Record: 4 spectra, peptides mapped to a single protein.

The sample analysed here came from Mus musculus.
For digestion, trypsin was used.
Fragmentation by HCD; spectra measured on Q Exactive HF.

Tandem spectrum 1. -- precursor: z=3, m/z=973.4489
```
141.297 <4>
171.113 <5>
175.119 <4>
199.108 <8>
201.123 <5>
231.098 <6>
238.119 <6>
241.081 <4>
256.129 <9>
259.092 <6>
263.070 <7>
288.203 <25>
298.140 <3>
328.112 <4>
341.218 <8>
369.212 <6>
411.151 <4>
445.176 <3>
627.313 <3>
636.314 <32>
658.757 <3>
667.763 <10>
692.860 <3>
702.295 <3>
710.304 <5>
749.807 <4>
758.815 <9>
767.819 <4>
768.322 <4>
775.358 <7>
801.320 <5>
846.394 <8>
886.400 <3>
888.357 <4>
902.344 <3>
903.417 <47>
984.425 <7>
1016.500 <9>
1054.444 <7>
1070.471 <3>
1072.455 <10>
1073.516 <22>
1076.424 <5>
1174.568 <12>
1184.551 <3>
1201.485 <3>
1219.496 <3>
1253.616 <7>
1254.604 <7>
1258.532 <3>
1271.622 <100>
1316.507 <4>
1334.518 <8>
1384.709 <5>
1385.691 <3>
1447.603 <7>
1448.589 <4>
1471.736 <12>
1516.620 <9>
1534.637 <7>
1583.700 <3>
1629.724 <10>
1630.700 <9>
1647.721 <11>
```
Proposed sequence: EESTSGSSHAVM[+15.9949]DISLPTGIGANEEDLR
P(correct): 99%
Competing matches: nothing close
What each peak is: y1 +R (175.119), y2 +L (288.203), y6 (775.358), y7 +A (846.394), y8 +G (903.417), y9 +I (1016.500), y10 +G (1073.516), y11 +T (1174.568), y12 +P (1271.622), y12²⁺ (636.314), y13 +L (1384.709), y13²⁺ (692.860), y14 +S (1471.736), b2 +EE (259.092), b9 (902.344), b11 +AV (1072.455), b12 +M[+15.9949] (1219.496), b13 +D (1334.518), b13²⁺ (667.763), b14 +I (1447.603), b15 +S (1534.637), b15²⁺ (767.819), b16 +L (1647.721), y12-H2O (1253.616), y12-NH3 (1254.604), y12-H2O²⁺ (627.313), y23-NH3²⁺ (1184.551), b2-H2O (241.081), b3-H2O (328.112), b11-H2O (1054.444), b12-H2O (1201.485), b13-H2O (1316.507), b13-H2O²⁺ (658.757), b15-H2O (1516.620), b15-H2O²⁺ (758.815), a2 (231.098), internal AV (171.113), internal PT (199.108), internal IS (201.123), internal PTG-H2O (238.119), internal PTG (256.129), internal M[+15.9949]D (263.070), internal LPTG (369.212), b15²⁺+i (768.322)

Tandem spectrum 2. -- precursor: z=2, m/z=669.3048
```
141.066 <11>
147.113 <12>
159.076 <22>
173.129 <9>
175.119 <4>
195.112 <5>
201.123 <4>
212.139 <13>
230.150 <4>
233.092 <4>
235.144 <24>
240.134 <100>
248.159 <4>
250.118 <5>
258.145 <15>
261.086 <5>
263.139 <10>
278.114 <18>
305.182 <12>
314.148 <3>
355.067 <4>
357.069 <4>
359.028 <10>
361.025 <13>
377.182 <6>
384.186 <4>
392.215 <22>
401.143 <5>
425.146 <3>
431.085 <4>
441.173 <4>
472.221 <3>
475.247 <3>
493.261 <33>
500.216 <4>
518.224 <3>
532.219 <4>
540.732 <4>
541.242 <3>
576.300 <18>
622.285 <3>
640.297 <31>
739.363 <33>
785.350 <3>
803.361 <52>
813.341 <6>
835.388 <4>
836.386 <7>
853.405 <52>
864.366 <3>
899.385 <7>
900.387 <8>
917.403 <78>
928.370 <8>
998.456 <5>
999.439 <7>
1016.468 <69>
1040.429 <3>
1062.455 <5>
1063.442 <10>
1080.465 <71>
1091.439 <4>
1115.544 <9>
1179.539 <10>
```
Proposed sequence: GTVYNYM[+15.9949]TSGTK
P(correct): 99%
Competing matches: nothing close
What each peak is: y1 +K (147.113), y2 +T (248.159), y3 +G (305.182), y4 +S (392.215), y5 +T (493.261), y6 +M[+15.9949] (640.297), y7 +Y (803.361), y8 +N (917.403), y9 +Y (1080.465), y9²⁺ (540.732), y10 +V (1179.539), b2 +GT (159.076), b3 +V (258.145), y5-H2O (475.247), y6-CH4SO (576.300), y6-H2O (622.285), y7-CH4SO (739.363), y7-H2O (785.350), y8-CH4SO (853.405), y8-H2O (899.385), y9-CH4SO (1016.468), y9-H2O (1062.455), y9-NH3 (1063.442), y9-NH3²⁺ (532.219), y10-CH4SO (1115.544), b2-H2O (141.066), b3-H2O (240.134), b5-NH3 (518.224), a3 (230.150), internal TV-CO (173.129), internal TV (201.123), internal VY-CO (235.144), internal YN-CO (250.118), internal VY (263.139), internal YN (278.114), internal VYN (377.182), internal NYM[+15.9949] (425.146), y8-H2O+i (900.387)

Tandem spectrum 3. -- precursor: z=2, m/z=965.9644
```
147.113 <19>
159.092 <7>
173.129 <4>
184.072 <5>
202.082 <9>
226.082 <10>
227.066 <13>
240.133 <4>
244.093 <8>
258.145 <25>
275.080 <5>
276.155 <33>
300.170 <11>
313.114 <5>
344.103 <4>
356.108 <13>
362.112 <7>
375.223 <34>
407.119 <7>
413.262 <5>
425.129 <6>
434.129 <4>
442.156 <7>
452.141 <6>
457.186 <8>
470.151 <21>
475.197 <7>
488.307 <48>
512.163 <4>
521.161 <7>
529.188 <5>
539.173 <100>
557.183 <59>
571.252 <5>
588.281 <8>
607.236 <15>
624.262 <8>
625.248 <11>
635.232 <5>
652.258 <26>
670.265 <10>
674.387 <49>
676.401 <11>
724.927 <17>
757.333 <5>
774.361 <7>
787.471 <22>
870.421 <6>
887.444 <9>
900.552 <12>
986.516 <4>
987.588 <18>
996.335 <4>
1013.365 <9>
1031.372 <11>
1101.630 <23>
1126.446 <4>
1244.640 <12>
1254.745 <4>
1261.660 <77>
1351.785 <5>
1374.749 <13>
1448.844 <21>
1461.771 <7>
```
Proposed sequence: [-17.0265]-QDENSIC[+57.0215]NSLLWLVEK
P(correct): 99%
Competing matches: nothing close
What each peak is: y1 +K (147.113), y2 +E (276.155), y3 +V (375.223), y4 +L (488.307), y5 +W (674.387), y6 +L (787.471), y7 +L (900.552), y8 +S (987.588), y9 +N (1101.630), y10 +C[+57.0215] (1261.660), y11 +I (1374.749), y12 +S (1461.771), b2 +[-17.0265]-QD (227.066), b3 +E (356.108), b4 +N (470.151), b5 +S (557.183), b6 +I (670.265), b9 +C[+57.0215]NS (1031.372), y2-H2O (258.145), y10-NH3 (1244.640), b4-H2O (452.141), b5-H2O (539.173), b6-H2O (652.258), b9-H2O (1013.365), b10-H2O (1126.446), a4 (442.156), a5 (529.188), internal NS-H2O (184.072), internal NS (202.082), internal EN-H2O (226.082), internal EN (244.093), internal C[+57.0215]N (275.080), internal LW (300.170), internal C[+57.0215]NS-H2O (344.103), internal C[+57.0215]NS (362.112), internal NSIC[+57.0215] (475.197), immonium W (159.092)

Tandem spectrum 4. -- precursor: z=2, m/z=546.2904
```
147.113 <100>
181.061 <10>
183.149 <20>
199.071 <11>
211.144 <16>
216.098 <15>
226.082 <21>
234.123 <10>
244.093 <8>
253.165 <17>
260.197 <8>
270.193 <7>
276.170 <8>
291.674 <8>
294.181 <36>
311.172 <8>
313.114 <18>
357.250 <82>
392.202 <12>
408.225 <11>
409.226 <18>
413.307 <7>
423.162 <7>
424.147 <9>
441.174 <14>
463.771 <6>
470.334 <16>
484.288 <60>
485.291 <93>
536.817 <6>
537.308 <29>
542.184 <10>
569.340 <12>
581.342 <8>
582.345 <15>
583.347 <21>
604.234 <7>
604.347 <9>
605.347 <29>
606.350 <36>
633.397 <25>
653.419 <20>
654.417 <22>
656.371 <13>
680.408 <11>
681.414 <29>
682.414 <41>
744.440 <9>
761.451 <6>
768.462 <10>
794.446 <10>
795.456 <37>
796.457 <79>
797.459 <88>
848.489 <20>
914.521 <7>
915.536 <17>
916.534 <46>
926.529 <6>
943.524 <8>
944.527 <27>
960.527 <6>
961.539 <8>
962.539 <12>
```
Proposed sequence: ENSQYLPIK
P(correct): 99%
Competing matches: nothing close
What each peak is: y1 +K (147.113), y2 +I (260.197), y3 +P (357.250), y4 +L (470.334), y5 +Y (633.397), y6 +Q (761.451), y7 +S (848.489), y8 +N (962.539), b2 +EN (244.093), y8-H2O (944.527), b2-H2O (226.082), b3-H2O (313.114), b4-H2O (441.174), b5-H2O (604.234), a2 (216.098)

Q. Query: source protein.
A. Complement C5 (C5, P06684).